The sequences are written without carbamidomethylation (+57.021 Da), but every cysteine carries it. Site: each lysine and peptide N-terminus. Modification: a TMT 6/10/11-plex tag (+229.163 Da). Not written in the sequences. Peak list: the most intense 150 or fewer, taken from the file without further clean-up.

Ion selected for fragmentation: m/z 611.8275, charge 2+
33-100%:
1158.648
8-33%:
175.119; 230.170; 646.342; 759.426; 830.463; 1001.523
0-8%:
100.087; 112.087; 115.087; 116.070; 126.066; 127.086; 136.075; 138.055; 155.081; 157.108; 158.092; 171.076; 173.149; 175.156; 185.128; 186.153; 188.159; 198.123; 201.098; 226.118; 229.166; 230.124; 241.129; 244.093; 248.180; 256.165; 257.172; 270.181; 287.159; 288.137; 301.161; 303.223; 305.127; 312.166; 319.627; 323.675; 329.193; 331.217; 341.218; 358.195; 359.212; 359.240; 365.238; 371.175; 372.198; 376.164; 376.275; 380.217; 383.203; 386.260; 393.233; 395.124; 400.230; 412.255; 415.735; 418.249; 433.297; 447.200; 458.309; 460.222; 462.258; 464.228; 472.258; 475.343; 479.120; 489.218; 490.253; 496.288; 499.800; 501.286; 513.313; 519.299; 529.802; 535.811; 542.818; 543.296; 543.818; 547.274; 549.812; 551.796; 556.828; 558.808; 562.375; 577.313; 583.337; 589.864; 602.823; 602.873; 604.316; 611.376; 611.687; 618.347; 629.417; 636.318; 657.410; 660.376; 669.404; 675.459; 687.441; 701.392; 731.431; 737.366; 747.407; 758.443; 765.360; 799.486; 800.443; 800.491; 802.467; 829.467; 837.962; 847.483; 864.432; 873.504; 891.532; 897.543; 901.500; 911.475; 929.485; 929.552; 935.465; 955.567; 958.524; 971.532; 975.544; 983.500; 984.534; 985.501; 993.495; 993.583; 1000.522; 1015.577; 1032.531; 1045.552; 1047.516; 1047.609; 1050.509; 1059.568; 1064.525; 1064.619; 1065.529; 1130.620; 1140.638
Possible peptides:
1. EMGVIAAM[Oxidation]R, probability 99%
Mods: oxidation on M8
Calculated mass: 1221.6413 Da
Cleavages seen: 8 of 8
Protein's organism: Mus musculus
Fragment assignments: 175.12 = y1; 464.23 = y4; 577.31 = y5; 359.21 = b1; 490.25 = b2; 547.27 = b3; 646.34 = b4; 759.43 = b5; 830.46 = b6; 901.50 = b7; 157.11 = y1-H2O; 158.09 = y1-NH3; 305.13 = y2-NH3; 329.19 = y3-CH4SO; 376.16 = y3-NH3; 400.23 = y4-CH4SO; 447.20 = y4-NH3; 513.31 = y5-CH4SO; 669.40 = y7-CH4SO; 800.44 = y8-CH4SO; 984.53 = b8-CH4SO; 331.22 = a1; 462.26 = a2; 618.35 = a4; 731.43 = a5; 802.47 = a6; 873.50 = a7; 602.82 = precursor-H2O++; 256.17 = internal IAA; 270.18 = internal GVI; 288.14 = internal MGV; 341.22 = internal GVIA; 112.09 = imm. R-NH3; 230.17 = intact tag

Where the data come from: Source organism: Mus musculus. Sample conditions: strain: C57BL/6J; genotype: wild type. For digestion, trypsin was used. Spectrometer: Orbitrap Fusion Lumos.